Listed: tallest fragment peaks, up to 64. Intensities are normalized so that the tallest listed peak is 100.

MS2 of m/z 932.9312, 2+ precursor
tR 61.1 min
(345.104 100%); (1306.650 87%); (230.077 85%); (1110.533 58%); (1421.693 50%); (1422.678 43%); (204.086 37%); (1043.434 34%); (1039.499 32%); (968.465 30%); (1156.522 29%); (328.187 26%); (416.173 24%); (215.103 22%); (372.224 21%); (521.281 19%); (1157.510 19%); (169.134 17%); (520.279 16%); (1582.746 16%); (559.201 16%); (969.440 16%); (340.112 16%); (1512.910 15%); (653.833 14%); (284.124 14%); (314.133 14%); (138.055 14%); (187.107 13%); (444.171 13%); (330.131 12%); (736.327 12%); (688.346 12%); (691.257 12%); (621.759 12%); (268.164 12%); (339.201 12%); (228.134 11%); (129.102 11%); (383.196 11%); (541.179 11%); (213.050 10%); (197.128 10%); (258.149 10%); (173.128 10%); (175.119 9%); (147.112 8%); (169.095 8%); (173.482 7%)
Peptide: NDDVDPVAASAEYELEK
How sure: secure
Modified residues: none
Molecular formula: C79H121N19O33
Calculated mass: 1863.8374 Da
Backbone bonds with an ion: 8 of 16
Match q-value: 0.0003
Taxon: Mus musculus
Measured neutral mass: 1863.848 Da
Identified fragments: 345.104 [b3+], 1306.650 [y12+], 230.077 [b2+], 1110.533 [y10+], 1421.693 [y13+], 1039.499 [y9+], 968.465 [y8+], 215.103 [internal-DV], 169.134 [internal-PV-CO], 559.201 [b5+], 653.833 [y12++], 187.107 [internal-DV-CO], 444.171 [b4+], 330.131 [internal-DDV], 268.164 [internal-PVA], 339.201 [internal-PVAA], 129.102 [y1-H2O+], 383.196 [internal-DPVA], 213.050 [b2-NH3+], 197.128 [internal-PV], 258.149 [y2-H2O+], 147.112 [y1+]

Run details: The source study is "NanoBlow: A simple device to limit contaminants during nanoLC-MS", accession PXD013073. Sample organism: Mus musculus. The sample: material: brain tryptic digest; dose: 100 ng peptide injected. For digestion, trypsin was used. Acquisition details: instrument Q Exactive, fragmentation HCD.